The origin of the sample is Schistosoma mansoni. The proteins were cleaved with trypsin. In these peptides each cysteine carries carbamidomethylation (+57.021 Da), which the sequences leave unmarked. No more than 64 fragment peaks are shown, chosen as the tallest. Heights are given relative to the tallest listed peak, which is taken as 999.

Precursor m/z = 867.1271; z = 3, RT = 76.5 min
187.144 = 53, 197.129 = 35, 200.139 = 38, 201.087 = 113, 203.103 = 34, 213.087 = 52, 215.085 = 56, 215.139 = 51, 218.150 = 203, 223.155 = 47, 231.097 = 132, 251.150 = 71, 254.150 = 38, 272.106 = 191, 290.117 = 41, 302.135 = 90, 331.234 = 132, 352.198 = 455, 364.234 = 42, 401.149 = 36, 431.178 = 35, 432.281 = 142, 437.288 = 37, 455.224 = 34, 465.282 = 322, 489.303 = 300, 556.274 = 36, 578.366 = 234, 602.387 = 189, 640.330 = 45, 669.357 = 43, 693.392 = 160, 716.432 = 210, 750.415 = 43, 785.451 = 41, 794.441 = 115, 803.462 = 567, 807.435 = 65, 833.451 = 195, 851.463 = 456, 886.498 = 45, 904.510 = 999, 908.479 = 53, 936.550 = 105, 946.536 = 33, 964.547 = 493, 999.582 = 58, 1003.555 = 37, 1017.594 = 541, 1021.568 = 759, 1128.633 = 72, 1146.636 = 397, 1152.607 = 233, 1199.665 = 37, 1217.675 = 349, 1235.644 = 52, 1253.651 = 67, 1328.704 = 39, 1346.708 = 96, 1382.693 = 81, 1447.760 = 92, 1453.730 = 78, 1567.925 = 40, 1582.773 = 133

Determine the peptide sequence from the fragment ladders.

Precursor m/z 867.1271, charge 3+, neutral mass 2598.359 Da.

Reading from the C-terminal end, the y series starts at water plus a proton (19.018):
y2 218.150: +199.132 = maybe A + K; order not shown
y3 331.234: +113.084 = L/I
y4 432.281: +101.047 = T
y5 489.303: +57.022 = G
y6 602.387: +113.084 = L/I
y7 716.432: +114.045 = N
y8 803.462: +87.030 = S
y9 904.510: +101.048 = T
y10 1017.594: +113.084 = L/I
y11 1146.636: +129.042 = E
y12 1217.675: +71.039 = A
y13 1346.708: +129.033 = E
y14 1447.760: +101.052 = T
MH+ exceeds the last y ion by 1151.61, corresponding to residues not identified by this step

b series, read from the N-terminus, beginning at a proton (1.007):
b2 215.139: +214.132 = maybe L/I + T; order not shown
b3 352.198: +137.059 = H
b4 465.282: +113.084 = L/I
b5 578.366: +113.084 = L/I
b6 693.392: +115.026 = D
b7 794.441: +101.049 = T
b8 851.463: +57.022 = G
b9 964.547: +113.084 = L/I
b10 1021.568: +57.021 = G
b11 1152.607: +131.039 = M
b12 1253.651: +101.044 = T
b13 1382.693: +129.042 = E
b14 1453.730: +71.037 = A
b15 1582.773: +129.043 = E

Combined: <214.132>HLLDTGLGMTEAELTSNLGTL<199.132>. These steps give only the mass of each gap. Mass does not tell L from I, so L stands for either.

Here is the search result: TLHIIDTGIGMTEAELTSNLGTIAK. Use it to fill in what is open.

214.132 Da is TL, whose residues add up to 214.132.
199.132 Da is AK, whose residues add up to 199.132.
The peptide's calculated mass is 2598.357 Da.

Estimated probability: 0.99
Marked peaks:
m/z 187.144: a2
m/z 197.129: b2-H2O
m/z 200.139: y2-H2O
m/z 201.087: int. EA
m/z 203.103: int. TE-CO
m/z 213.087: int. TE-H2O
m/z 215.139: b2
m/z 218.150: y2
m/z 223.155: int. LH-CO
m/z 231.097: int. TE
m/z 251.150: int. LH
m/z 272.106: int. GMT-H2O
m/z 290.117: int. GMT
m/z 302.135: int. TEA
m/z 331.234: y3
m/z 352.198: b3
m/z 364.234: int. LHI
m/z 431.178: int. TEAE
m/z 432.281: y4
m/z 437.288: a4
m/z 465.282: b4
m/z 489.303: y5
m/z 578.366: b5
m/z 602.387: y6
m/z 693.392: b6
m/z 716.432: y7
m/z 785.451: y8-H2O
m/z 794.441: b7
m/z 803.462: y8
m/z 833.451: b8-H2O
m/z 851.463: b8
m/z 886.498: y9-H2O
m/z 904.510: y9
m/z 936.550: a9
m/z 946.536: b9-H2O
m/z 964.547: b9
m/z 999.582: y10-H2O
m/z 1003.555: b10-H2O
m/z 1017.594: y10
m/z 1021.568: b10
m/z 1128.633: y11-H2O
m/z 1146.636: y11
m/z 1152.607: b11
m/z 1199.665: y12-H2O
m/z 1217.675: y12
m/z 1235.644: b12-H2O
m/z 1253.651: b12
m/z 1328.704: y13-H2O
m/z 1346.708: y13
m/z 1382.693: b13
m/z 1447.760: y14
m/z 1453.730: b14
m/z 1582.773: b15